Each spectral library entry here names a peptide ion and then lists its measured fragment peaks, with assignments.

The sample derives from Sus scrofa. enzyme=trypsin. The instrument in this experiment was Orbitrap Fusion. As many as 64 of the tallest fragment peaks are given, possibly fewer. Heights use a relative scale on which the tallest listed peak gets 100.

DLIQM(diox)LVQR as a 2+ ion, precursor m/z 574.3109
• 110.072,3
• 120.082,22
• 129.103,10
• 130.087,6
• 136.077,17
• 143.119,3
• 144.104,3
• 147.114,10
• 160.062,7
• 173.129,3
• 173.474,18
• 175.120,15 [y1]
• 183.114,3
• 183.151,3
• 186.042,4
• 187.110,4
• 201.125,32 [a2]
• 204.052,19
• 211.147,3
• 229.120,20 [b2]
• 235.111,4
• 242.153,5
• 249.131,4
• 249.162,7
• 257.115,13
• 277.124,5
• 277.156,4
• 279.098,4
• 292.100,4
• 292.134,5
• 303.181,8 [y2]
• 310.146,34
• 317.138,100
• 328.942,3
• 345.134,7
• 380.150,8
• 388.154,3
• 394.713,8
• 402.250,6 [y3]
• 423.233,18
• 440.191,5
• 468.219,5
• 468.712,3
• 484.134,3
• 484.282,3
• 493.230,3
• 515.336,7 [y4]
• 543.195,4
• 577.300,5
• 586.298,20
• 674.436,4
• 678.370,24 [y5]
• 701.326,14
• 746.391,3 [b6]
• 763.377,3
• 772.422,3
• 784.368,3
• 788.422,6
• 789.402,12 [y6-NH3]
• 802.376,39
• 806.429,48 [y6]
• 812.367,4
• 844.501,3
• 919.515,15 [y7]
Confidence: 0.90

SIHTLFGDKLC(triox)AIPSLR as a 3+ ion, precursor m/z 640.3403
• 173.127,2 [a2]
• 173.448,1
• 173.458,2
• 173.486,45
• 175.118,3 [y1]
• 283.139,1
• 320.172,2 [b3-H2O]
• 338.182,3 [b3]
• 375.235,2 [y3]
• 421.217,1 [b4-H2O]
• 439.231,2 [b4]
• 447.746,1
• 448.225,1
• 454.276,2 [y4-H2O]
• 455.262,3 [y4-NH3]
• 456.751,2
• 472.288,100 [y4]
• 478.272,3
• 491.263,1 [b9-H2O²⁺]
• 500.267,3 [b9²⁺]
• 526.779,2
• 534.304,3 [b5-H2O]
• 542.812,3
• 547.803,5 [b10-H2O²⁺]
• 552.315,3 [b5]
• 556.809,16 [b10²⁺]
• 561.300,1
• 561.785,2
• 569.327,2
• 569.819,3
• 570.306,2
• 578.330,12
• 585.372,17 [y5]
• 591.323,5
• 604.331,1
• 612.845,2
• 613.346,2
• 613.850,2
• 617.833,2
• 618.327,2
• 626.839,8
• 632.307,3 [b11²⁺]
• 636.268,1
• 653.828,4
• 656.410,10 [y6]
• 658.820,3 [b12-H2O²⁺]
• 667.826,4 [b12²⁺]
• 699.381,4 [b6]
• 701.367,1
• 725.423,1
• 783.336,2
• 799.411,1
• 871.432,5 [b8]
• 888.459,3
• 896.421,1
• 999.528,3 [b9]
• 1112.617,1 [b10]
• 1123.569,1
• 1139.589,1
• 1334.644,4 [b12]
Confidence: 0.90

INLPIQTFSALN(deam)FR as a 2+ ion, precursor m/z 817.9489
• 173.467,3
• 175.118,3 [y1]
• 183.112,3
• 183.149,15 [int. LP-CO]
• 200.139,5 [a2]
• 211.107,7 [b2-NH3]
• 211.144,9 [int. LP]
• 228.134,61 [b2]
• 242.150,1 [int. IQ]
• 296.197,3
• 322.188,33 [y2]
• 324.228,1 [int. LPI]
• 325.188,2 [int. NLP]
• 339.203,12 [int. PIQ]
• 341.218,11 [b3]
• 341.260,1
• 353.182,2
• 393.250,2
• 409.278,1
• 421.244,2 [b4-NH3]
• 422.242,2
• 437.214,4 [y3]
• 438.272,5 [b4]
• 440.250,4 [int. PIQT]
• 452.286,2 [int. LPIQ]
• 523.361,1
• 533.771,3 [y9-H2O²⁺]
• 542.778,2 [y9²⁺]
• 550.299,3 [y4]
• 569.308,2
• 587.317,3 [int. PIQTF]
• 621.336,4 [y5]
• 638.840,7 [y11-H2O²⁺]
• 647.844,32 [y11²⁺]
• 650.353,1
• 679.415,2 [b6]
• 695.392,2
• 695.878,1 [y12-NH3²⁺]
• 704.386,21 [y12²⁺]
• 708.369,17 [y6]
• 745.398,1
• 780.458,1 [b7]
• 855.437,19 [y7]
• 858.476,1
• 955.486,1
• 956.483,40 [y8]
• 973.497,3
• 1066.535,4 [y9-H2O]
• 1067.520,7 [y9-NH3]
• 1084.542,42 [y9]
• 1086.588,2
• 1101.651,1
• 1180.604,1 [y10-NH3]
• 1197.627,14 [y10]
• 1276.665,3 [y11-H2O]
• 1277.661,3 [y11-NH3]
• 1294.678,100 [y11]
• 1407.764,7 [y12]
• 1532.779,2
Confidence: 0.99